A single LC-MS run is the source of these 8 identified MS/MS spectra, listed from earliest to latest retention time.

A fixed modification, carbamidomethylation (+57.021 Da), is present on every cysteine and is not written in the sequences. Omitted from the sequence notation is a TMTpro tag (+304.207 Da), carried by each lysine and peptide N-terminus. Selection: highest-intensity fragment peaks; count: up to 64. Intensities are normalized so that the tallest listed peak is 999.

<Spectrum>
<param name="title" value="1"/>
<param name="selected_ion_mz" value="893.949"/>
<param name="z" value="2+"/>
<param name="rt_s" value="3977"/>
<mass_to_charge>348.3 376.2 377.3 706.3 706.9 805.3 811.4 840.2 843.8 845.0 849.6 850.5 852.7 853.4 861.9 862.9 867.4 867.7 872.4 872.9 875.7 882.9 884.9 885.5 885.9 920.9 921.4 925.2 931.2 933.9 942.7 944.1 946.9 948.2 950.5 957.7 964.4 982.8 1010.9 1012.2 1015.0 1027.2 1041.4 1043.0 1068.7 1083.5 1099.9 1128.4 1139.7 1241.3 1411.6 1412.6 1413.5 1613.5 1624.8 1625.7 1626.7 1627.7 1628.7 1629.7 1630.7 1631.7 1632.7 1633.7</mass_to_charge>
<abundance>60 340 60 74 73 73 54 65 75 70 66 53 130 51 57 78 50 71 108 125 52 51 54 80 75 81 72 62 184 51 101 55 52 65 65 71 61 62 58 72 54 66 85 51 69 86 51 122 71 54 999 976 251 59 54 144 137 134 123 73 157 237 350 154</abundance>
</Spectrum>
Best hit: APWCYTTNSQVR
Match confidence: 90%
Intensity explained: 39%
Backbone bonds with an ion: 4 of 11
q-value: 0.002
From protein: Plasminogen (PLG, P12545)
Protein positions: 332-343
Peaks accounted for: 348.3 (a1) | 376.2 (b1) | 377.3 (b1 13C) | 706.3 (y11^2) | 805.3 (y7) | 884.9 (precursor-H2O^2) | 950.5 (y8-H2O) | 964.4 (b5-H2O) | 1083.5 (b6) | 1128.4 (y9) | 1411.6 (y11) | 1412.6 (y11 13C)

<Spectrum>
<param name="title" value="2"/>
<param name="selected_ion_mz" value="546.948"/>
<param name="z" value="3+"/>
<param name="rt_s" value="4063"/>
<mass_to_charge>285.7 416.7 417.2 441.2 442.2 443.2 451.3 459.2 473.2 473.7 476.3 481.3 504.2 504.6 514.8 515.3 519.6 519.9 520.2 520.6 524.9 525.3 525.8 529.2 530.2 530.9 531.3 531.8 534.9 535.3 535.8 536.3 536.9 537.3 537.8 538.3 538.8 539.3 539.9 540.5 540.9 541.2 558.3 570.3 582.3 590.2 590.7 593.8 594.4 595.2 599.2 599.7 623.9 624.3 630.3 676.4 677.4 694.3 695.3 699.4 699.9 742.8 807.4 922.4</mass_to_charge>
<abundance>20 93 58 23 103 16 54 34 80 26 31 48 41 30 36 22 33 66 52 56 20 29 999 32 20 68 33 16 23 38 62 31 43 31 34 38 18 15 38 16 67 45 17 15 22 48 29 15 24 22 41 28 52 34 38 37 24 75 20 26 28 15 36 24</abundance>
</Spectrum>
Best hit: HQM[Oxidation]DLM[Oxidation]ATLSR
Match confidence: 98%
Intensity explained: 12%
Backbone bonds with an ion: 5 of 10
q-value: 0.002
Peaks accounted for: 416.7 (b4^2) | 442.2 (b1) | 443.2 (b1 13C) | 476.3 (y4) | 694.3 (y6) | 695.3 (y6 13C) | 807.4 (y7) | 922.4 (y8)

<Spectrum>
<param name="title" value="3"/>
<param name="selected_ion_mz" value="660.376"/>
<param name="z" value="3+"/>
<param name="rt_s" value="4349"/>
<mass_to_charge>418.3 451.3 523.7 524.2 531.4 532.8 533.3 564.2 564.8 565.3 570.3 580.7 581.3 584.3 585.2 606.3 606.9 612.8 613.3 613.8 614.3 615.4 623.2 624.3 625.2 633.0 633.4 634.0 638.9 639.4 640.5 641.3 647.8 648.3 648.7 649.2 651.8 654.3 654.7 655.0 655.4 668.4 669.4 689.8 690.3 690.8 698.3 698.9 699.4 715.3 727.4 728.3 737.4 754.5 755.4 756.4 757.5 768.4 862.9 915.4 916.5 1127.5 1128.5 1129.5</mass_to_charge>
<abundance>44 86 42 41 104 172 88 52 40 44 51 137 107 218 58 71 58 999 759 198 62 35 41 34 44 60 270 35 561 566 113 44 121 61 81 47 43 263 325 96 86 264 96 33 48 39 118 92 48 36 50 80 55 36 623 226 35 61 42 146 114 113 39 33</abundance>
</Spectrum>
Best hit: LLHSPPDM[Oxidation]LAPLAQR
Match confidence: 99%
Intensity explained: 45%
Backbone bonds with an ion: 9 of 14
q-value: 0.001
From protein: Adhesion G-protein coupled receptor G2 (EGK_20311, A0A8J8Y8Z3)
Protein positions: 408-422
Peaks accounted for: 418.3 (b1) | 531.4 (b2) | 532.8 (b7^2) | 564.2 (y10^2) | 584.3 (y5) | 585.2 (y5 13C) | 606.3 (b8^2) | 612.8 (y11^2) | 654.7 (precursor-H2O^3) | 655.4 (y6) | 668.4 (b3) | 669.4 (b3 13C) | 698.3 (b10^2) | 727.4 (a4) | 737.4 (b4-H2O) | 755.4 (b4) | 756.4 (b4 13C) | 768.4 (y7) | 915.4 (y8) | 1127.5 (y10) | 1128.5 (y10 13C)

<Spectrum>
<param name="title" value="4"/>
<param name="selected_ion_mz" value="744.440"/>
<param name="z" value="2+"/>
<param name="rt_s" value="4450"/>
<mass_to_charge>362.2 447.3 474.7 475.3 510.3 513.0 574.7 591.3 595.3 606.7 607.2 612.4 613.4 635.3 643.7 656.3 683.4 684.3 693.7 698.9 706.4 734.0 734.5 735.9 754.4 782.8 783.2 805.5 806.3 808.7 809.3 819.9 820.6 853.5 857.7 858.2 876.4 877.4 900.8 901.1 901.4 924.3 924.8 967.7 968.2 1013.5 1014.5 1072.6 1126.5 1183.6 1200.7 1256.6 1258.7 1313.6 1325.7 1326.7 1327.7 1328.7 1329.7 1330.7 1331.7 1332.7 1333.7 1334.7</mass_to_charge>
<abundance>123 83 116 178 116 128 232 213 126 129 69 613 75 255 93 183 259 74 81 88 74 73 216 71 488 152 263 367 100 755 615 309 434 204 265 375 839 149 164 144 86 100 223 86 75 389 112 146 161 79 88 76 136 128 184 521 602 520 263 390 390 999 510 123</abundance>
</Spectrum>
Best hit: GLCVAAPVQLR
Match confidence: 99%
Intensity explained: 34%
Backbone bonds with an ion: 9 of 10
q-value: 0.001
Peaks accounted for: 362.2 (b1) | 447.3 (a2) | 475.3 (b2) | 595.3 (y5-NH3) | 607.2 (a3) | 612.4 (y5) | 613.4 (y5 13C) | 635.3 (b3) | 683.4 (y6) | 684.3 (y6 13C) | 706.4 (a4) | 734.5 (b4) | 754.4 (y7) | 805.5 (b5) | 806.3 (b5 13C) | 853.5 (y8) | 876.4 (b6) | 877.4 (b6 13C) | 1013.5 (y9) | 1014.5 (y9 13C) | 1072.6 (b8) | 1126.5 (y10) | 1183.6 (b9-NH3) | 1200.7 (b9) | 1313.6 (b10)

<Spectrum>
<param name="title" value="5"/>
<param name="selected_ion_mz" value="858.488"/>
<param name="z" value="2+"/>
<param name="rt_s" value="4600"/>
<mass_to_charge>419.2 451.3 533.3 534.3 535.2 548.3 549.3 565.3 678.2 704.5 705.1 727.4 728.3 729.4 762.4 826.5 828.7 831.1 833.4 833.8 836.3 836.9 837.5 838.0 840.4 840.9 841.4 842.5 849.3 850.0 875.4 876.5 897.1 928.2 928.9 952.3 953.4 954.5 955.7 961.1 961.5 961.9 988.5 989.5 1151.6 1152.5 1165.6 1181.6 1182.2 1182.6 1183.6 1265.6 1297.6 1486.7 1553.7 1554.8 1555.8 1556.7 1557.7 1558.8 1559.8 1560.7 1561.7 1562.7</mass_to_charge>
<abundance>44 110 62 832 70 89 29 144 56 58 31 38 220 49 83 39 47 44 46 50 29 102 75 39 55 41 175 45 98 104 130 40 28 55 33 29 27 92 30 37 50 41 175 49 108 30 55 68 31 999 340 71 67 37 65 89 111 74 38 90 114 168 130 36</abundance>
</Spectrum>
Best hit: NDPMLLYNK
Match confidence: 99%
Intensity explained: 65%
Backbone bonds with an ion: 7 of 8
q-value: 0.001
From protein: Neprilysin (MME, F7H3Y6)
Protein positions: 294-302
Peaks accounted for: 419.2 (b1) | 451.3 (y1) | 534.3 (b2) | 535.2 (b2 13C) | 548.3 (y2-NH3) | 549.3 (y2-NH3 13C) | 565.3 (y2) | 728.3 (y3) | 729.4 (y3 13C) | 762.4 (b4) | 841.4 (y4) | 842.5 (y4 13C) | 849.3 (precursor-H2O^2) | 875.4 (b5) | 876.5 (b5 13C) | 954.5 (y5) | 955.7 (y5 13C) | 988.5 (b6) | 989.5 (b6 13C) | 1151.6 (b7) | 1152.5 (b7 13C) | 1165.6 (y7-NH3) | 1182.6 (y7) | 1183.6 (y7 13C) | 1265.6 (b8) | 1297.6 (y8)

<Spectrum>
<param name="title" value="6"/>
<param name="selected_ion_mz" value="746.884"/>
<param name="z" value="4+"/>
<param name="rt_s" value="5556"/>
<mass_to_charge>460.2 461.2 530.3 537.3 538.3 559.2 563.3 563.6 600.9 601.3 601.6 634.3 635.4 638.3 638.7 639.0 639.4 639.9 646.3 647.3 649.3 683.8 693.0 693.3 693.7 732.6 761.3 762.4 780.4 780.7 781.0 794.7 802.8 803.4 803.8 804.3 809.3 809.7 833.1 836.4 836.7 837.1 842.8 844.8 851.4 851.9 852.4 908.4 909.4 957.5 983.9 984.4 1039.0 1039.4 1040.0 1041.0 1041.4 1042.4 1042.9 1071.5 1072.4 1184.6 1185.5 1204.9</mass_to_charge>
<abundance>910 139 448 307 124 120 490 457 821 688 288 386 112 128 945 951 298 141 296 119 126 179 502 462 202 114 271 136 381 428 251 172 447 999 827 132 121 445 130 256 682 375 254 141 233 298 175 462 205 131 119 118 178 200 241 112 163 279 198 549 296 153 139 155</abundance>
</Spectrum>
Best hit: YVSHFETEGPHVLLYFDSVPTSR
Match confidence: 99%
Intensity explained: 40%
Backbone bonds with an ion: 8 of 22
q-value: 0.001
Peaks accounted for: 460.2 (y4) | 461.2 (y4 13C) | 530.3 (b11^3) | 559.2 (y5) | 563.3 (b12^3 or y15^3) | 601.3 (b13^3) | 639.0 (b14^3) | 646.3 (y6) | 647.3 (y6 13C) | 649.3 (y11^2 or b8^2) | 693.3 (b15^3) | 761.3 (y7) | 762.4 (y7 13C) | 780.7 (b17^3) | 809.7 (b18^3) | 844.8 (y15^2 or b12^2) | 908.4 (y8) | 909.4 (y8 13C) | 957.5 (b14^2) | 1039.0 (b15^2) | 1071.5 (y9) | 1072.4 (y9 13C) | 1184.6 (y10) | 1185.5 (y10 13C)

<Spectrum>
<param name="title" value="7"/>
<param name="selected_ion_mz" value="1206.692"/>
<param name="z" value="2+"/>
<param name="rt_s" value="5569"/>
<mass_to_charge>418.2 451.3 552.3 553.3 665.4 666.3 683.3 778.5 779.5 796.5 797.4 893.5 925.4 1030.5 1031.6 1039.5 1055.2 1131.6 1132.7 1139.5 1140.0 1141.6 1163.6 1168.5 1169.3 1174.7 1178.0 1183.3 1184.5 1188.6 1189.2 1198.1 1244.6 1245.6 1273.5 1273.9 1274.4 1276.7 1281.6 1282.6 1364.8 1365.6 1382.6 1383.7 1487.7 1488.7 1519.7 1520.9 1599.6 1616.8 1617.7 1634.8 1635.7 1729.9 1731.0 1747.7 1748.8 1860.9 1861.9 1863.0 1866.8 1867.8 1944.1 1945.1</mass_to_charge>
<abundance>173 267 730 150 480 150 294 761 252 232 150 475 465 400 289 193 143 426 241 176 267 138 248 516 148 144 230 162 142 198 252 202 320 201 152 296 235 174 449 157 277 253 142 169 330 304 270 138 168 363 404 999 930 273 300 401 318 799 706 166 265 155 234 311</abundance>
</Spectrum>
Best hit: LQHLENELTHDIITK
Match confidence: 99%
Intensity explained: 74%
Backbone bonds with an ion: 14 of 14
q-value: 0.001
Peaks accounted for: 418.2 (b1) | 451.3 (y1) | 552.3 (y2) | 553.3 (y2 13C) | 665.4 (y3) | 683.3 (b3) | 778.5 (y4) | 796.5 (b4) | 797.4 (b4 13C) | 893.5 (y5) | 925.4 (b5) | 1030.5 (y6) | 1031.6 (y6 13C) | 1039.5 (b6) | 1131.6 (y7) | 1132.7 (y7 13C) | 1168.5 (b7) | 1169.3 (b7 13C) | 1244.6 (y8) | 1245.6 (y8 13C) | 1281.6 (b8) | 1282.6 (b8 13C) | 1382.6 (b9) | 1487.7 (y10) | 1488.7 (y10 13C) | 1519.7 (b10) | 1520.9 (b10 13C) | 1616.8 (y11) | 1617.7 (b11-NH3) | 1634.8 (b11) | 1635.7 (b11 13C) | 1729.9 (y12) | 1731.0 (y12 13C) | 1747.7 (b12) | 1748.8 (b12 13C) | 1860.9 (b13) | 1861.9 (b13 13C) | 1866.8 (y13) | 1867.8 (y13 13C)

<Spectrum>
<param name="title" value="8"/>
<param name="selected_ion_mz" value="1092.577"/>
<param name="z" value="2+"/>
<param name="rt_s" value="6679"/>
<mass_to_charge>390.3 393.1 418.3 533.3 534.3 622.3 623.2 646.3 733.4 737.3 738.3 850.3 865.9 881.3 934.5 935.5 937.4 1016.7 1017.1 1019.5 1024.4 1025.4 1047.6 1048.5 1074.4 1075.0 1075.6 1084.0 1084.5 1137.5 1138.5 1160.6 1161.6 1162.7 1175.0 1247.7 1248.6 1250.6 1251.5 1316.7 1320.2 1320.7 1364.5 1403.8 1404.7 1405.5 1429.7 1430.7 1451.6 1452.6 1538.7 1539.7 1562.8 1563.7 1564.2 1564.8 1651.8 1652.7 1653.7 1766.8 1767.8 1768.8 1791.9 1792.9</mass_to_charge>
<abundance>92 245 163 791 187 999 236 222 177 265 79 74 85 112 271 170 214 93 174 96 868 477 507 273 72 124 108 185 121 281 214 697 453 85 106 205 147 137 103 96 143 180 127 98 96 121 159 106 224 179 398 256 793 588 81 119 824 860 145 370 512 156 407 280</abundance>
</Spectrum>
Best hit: IDLSSNLISSIDNDAFR
Match confidence: 99%
Intensity explained: 83%
Backbone bonds with an ion: 13 of 16
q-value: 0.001
Peaks accounted for: 390.3 (a1) | 393.1 (y3) | 418.3 (b1) | 533.3 (b2) | 534.3 (b2 13C) | 622.3 (y5) | 623.2 (y5 13C) | 646.3 (b3) | 733.4 (b4) | 737.3 (y6) | 738.3 (y6 13C) | 850.3 (y7) | 934.5 (b6) | 935.5 (b6 13C) | 937.4 (y8) | 1019.5 (a7) | 1024.4 (y9) | 1025.4 (y9 13C) | 1047.6 (b7) | 1048.5 (b7 13C) | 1137.5 (y10) | 1138.5 (y10 13C) | 1160.6 (b8) | 1161.6 (b8 13C) | 1247.7 (b9) | 1248.6 (b9 13C) | 1250.6 (y11) | 1251.5 (y11 13C) | 1316.7 (b10-H2O) | 1364.5 (y12) | 1429.7 (b11-H2O) | 1430.7 (b11-H2O 13C) | 1451.6 (y13) | 1452.6 (y13 13C) | 1538.7 (y14) | 1539.7 (y14 13C) | 1562.8 (b12) | 1563.7 (b12 13C) | 1651.8 (y15) | 1652.7 (y15 13C) | 1766.8 (y16) | 1791.9 (b14) | 1792.9 (b14 13C)

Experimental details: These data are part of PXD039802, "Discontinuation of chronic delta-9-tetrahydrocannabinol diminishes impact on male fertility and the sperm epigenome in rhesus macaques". Species of origin: Macaca mulatta. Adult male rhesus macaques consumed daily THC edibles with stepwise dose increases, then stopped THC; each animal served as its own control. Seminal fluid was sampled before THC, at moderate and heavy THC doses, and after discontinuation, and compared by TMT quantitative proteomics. Seminal fluid proteins digested on S-Trap micro with trypsin, labelled with TMTpro 18-plex in two plexes with pooled references; 2D reversed-phase fractionation (20 fractions), 140-min LC, Orbitrap Fusion SPS-MS3. Experimental condition: run type: fraction series; material: seminal fluid; mixed conditions: pre-THC, moderate THC, heavy THC and post-discontinuation samples plus pooled reference. Digested with trypsin. Spectra from Orbitrap Fusion. Expect fragment mass errors of up to 0.5 m/z.